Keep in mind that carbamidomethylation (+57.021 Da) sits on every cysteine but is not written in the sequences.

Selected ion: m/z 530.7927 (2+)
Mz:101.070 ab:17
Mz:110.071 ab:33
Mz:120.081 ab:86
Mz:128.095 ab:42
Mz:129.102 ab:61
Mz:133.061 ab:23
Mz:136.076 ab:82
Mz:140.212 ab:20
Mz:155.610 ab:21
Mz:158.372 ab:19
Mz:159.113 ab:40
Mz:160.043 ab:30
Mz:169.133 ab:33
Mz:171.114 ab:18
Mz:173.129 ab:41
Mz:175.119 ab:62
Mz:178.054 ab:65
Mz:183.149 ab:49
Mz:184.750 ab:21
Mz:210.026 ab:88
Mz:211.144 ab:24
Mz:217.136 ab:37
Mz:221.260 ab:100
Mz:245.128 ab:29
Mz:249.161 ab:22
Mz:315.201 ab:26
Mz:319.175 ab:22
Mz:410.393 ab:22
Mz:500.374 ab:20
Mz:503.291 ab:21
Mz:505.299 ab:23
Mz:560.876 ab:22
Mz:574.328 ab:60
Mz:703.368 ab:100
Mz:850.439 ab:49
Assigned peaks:
ion	m/z
y1	175.119
y3	319.175
y5	503.291
y6	574.328
y7	703.368
y8	850.439
b2	211.144
a2	183.149
imm(F)	120.081
Ranking:
#1 LPFEAIASGR | toss-up, 50%
#2 LPFEALASGR | toss-up, 50%
These differ only by I and L, which have the same mass.
Neutral mass: 1059.571 Da

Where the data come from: Digestion was done with trypsin. Source instrument: Orbitrap Fusion. Charge deconvolution was applied to those fragments whose charge was readable.